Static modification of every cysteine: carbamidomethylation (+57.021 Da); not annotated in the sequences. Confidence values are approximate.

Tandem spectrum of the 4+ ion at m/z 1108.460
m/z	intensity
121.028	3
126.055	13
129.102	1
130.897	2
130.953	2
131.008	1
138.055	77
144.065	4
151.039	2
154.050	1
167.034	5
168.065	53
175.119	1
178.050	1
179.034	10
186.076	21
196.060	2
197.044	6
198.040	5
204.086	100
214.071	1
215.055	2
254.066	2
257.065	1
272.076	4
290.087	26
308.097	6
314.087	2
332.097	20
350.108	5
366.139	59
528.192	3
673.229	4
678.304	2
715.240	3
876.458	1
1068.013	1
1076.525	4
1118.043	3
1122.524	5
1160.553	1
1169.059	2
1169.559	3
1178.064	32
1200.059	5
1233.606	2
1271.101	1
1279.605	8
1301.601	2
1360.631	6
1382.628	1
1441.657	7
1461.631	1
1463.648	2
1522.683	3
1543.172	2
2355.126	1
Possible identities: none found
Observed mass: 4429.811 Da

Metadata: Sample origin: Mus musculus. Experimental condition: material: blood plasma. The protein sample was treated with trypsin for digestion. The peptide ions were fragmented by HCD.